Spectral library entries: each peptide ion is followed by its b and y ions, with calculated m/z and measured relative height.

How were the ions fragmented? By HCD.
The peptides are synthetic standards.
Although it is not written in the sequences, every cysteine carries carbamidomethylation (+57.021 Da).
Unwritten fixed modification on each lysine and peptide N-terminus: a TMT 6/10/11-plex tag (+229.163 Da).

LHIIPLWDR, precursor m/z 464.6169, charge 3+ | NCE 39
175.119 28 y1
240.660 15 b2^2+
290.146 3 y2
297.202 2 b3^2+
343.254 40 b1
343.685 3 y5^2+
476.225 13 y3
480.313 100 b2
589.309 11 y4
593.397 15 b3
686.362 35 y5
706.481 1 b4
799.446 2 y6

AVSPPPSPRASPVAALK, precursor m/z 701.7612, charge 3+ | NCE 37
301.207 82 b1
376.276 46 y1
400.276 70 b2
414.281 4 y6^2+
487.308 100 b3
489.360 21 y2
559.830 17 b9^2+
560.397 19 y3
584.361 4 b4
595.348 3 b10^2+
619.893 12 y10^2+
631.434 27 y4
638.864 7 b11^2+
663.409 2 y11^2+
681.413 2 b5
711.935 8 y12^2+
730.502 4 y5
736.925 6 b13^2+
760.462 25 y13^2+
772.443 10 b14^2+
807.962 14 b15^2+
808.988 90 y14^2+
827.555 26 y6
852.504 56 y15^2+
864.504 10 b16^2+
865.498 20 b7
902.038 30 y16^2+
914.587 10 y7
985.624 10 y8
1422.863 2 y12
1519.916 3 y13
1543.879 1 b14
1616.969 2 y14

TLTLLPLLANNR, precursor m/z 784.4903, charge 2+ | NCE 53
175.119 39 y1
289.162 12 y2
331.218 89 b1
403.205 4 y3
444.302 56 b2
474.242 6 y4
545.350 100 b3
587.326 6 y5
658.434 58 b4
700.410 3 y6
771.518 26 b5
797.463 12 y7

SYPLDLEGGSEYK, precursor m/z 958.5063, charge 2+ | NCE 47
317.202 100 b1
376.276 21 y1
480.266 36 b2
539.339 14 y2
577.318 4 b3
668.382 3 y3
690.402 4 b4
755.414 2 y4
805.429 21 b5
812.435 2 y5
869.457 5 y6
918.513 1 b6
998.499 2 y7
1111.583 1 y8

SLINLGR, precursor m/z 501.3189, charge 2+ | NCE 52
175.119 54 y1
232.140 12 y2
317.202 86 b1
345.224 8 y3
430.286 100 b2
459.267 6 y4
543.370 28 b3
572.352 5 y5
657.413 14 b4
685.436 1 y6

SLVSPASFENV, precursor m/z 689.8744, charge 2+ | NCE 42
118.086 4 y1
232.129 11 y2
317.202 25 b1
430.286 60 b2
529.355 74 b3
616.387 100 b4
713.440 3 b5
784.477 25 b6
871.509 23 b7
1018.577 2 b8
1147.620 2 b9

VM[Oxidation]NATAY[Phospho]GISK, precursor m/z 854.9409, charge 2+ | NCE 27
329.239 100 b1
376.276 90 y1
463.308 88 y2
476.274 40 b2
576.392 12 y3
590.317 41 b3
633.413 31 y4
661.354 69 b4
690.825 9 y10^2+
762.402 30 b5
833.439 50 b6
876.443 44 y5
947.480 41 y6
1048.528 74 y7
1076.469 20 b7
1119.565 29 y8
1233.608 24 y9
1246.574 25 b9
1333.606 17 b10
1380.643 30 y10

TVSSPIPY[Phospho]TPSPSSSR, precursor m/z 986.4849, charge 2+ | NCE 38
175.119 29 y1
262.151 12 y2
331.218 97 b1
349.183 17 y3
430.286 82 b2
517.318 83 b3
533.268 86 y5
579.745 9 y10^2+
604.350 90 b4
620.300 7 y6
701.403 12 b5
717.353 52 y7
814.487 100 b6
818.400 10 y8
1158.483 83 y10
1368.620 36 y12
1455.652 9 y13
1542.684 15 y14
1641.752 8 y15
1797.851 7 b15

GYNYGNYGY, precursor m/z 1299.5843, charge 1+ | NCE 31
182.081 1 y1
287.192 20 b1
402.166 1 y3
450.255 34 b2
564.298 82 b3
727.361 48 b4
784.383 44 b5
898.426 100 b6
1061.489 36 b7
1118.510 23 b8

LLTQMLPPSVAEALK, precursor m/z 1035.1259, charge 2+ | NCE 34
343.254 19 b1
376.276 18 y1
456.338 17 b2
489.360 9 y2
557.386 13 b3
560.397 12 y3
570.845 13 y9^2+
685.445 27 b4
689.440 6 y4
760.477 8 y5
816.485 58 b5
859.545 3 y6
929.569 78 b6
946.577 4 y7
1043.630 11 y8
1123.675 1 b8
1140.683 100 y9
1253.767 11 y10
1384.807 5 y11
1509.855 1 b12
1512.866 2 y12
1613.913 3 y13
1726.997 1 y14